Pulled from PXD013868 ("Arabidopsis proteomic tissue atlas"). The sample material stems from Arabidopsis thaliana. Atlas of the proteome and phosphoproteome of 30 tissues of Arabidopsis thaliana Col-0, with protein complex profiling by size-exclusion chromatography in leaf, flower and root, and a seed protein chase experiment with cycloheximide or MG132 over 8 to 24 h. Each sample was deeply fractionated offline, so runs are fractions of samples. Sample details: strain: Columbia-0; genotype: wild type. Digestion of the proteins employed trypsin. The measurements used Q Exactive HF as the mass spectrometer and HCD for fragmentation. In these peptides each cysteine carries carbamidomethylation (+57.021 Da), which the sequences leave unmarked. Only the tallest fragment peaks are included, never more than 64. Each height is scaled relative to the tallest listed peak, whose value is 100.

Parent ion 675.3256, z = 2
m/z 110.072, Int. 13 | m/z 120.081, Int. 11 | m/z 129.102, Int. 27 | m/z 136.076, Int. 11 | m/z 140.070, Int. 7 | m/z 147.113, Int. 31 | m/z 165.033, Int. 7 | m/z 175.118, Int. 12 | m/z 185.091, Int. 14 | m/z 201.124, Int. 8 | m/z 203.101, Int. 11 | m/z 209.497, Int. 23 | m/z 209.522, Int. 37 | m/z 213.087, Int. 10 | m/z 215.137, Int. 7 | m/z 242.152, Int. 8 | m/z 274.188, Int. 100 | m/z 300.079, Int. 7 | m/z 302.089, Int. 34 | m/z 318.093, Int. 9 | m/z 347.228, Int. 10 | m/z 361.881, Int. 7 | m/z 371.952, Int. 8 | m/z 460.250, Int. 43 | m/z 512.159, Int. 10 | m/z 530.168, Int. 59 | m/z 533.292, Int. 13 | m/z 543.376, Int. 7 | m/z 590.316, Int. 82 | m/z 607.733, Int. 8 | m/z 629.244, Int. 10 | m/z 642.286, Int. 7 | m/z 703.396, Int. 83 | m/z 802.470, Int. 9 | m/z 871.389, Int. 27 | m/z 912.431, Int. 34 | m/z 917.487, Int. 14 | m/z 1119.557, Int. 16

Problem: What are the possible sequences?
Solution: ETSDDVLGGESLK
Estimated probability: 99%

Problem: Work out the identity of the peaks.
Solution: y1-H2O = 129.102, y1 = 147.113, internal SL = 201.124, a2 = 203.101, b2-H2O = 213.087, internal SDD = 318.093, y3 = 347.228, b5-H2O = 530.168, y5 = 533.292, y6 = 590.316, b6-H2O = 629.244, y7 = 703.396, y8 = 802.470, y9 = 917.487, y11 = 1119.557

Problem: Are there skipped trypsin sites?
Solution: No missed sites.

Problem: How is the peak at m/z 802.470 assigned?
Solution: Peak m/z 802.470 -> y8: the last 8 residues (VLGGESLK), charge 1+.